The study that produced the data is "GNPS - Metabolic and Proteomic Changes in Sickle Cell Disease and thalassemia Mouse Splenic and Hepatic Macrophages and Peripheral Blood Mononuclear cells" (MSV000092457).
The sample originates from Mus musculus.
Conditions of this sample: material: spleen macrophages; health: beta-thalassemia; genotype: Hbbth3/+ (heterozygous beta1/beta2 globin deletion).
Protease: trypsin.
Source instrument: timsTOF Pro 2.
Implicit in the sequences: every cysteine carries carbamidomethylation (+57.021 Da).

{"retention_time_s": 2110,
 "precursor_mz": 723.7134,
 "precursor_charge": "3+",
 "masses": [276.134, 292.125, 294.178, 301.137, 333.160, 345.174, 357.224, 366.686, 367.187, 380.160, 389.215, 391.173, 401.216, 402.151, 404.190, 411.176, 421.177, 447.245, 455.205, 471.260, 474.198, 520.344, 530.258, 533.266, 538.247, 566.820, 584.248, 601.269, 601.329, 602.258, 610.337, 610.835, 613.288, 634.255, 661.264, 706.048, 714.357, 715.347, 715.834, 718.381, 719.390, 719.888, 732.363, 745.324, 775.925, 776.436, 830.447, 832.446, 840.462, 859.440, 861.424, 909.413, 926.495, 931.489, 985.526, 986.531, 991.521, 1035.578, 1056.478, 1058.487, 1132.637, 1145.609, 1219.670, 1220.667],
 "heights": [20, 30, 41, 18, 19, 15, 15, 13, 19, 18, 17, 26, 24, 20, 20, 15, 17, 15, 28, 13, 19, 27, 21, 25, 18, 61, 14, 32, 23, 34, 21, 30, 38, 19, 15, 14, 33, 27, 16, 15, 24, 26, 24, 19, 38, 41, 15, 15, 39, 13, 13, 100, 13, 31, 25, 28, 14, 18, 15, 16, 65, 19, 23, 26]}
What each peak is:
294.178 → y2
389.215 → int FQL
401.216 → int SGQK
474.198 → b5-NH3
520.344 → y4
566.820 → y10^2+
601.269 → b6-H2O
601.329 → y11-H2O^2+
602.258 → b6-NH3
610.337 → y11^2+
610.835 → y11^2+ 13C
613.288 → int PSGQKD
714.357 → b7-H2O
715.347 → b7-NH3
719.390 → y13^2+
719.888 → y13^2+ 13C
732.363 → b7
775.925 → y14^2+
861.424 → b8-H2O
985.526 → y18^2+
1035.578 → y9
1132.637 → y10
1219.670 → y11
1220.667 → y11 13C
Suggested sequence: QASGFQLFASPSGQKDLLFK (prob. 0.90)
Calculated mass: 2168.1266 Da
Intensity explained: 45%
Bond coverage: 8 of 19
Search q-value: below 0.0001
Neutral mass: 2168.118 Da
Order not fixed by the main ion series: Q1-A2, S3-Q6, F8-A9, S12-D16, F19-K20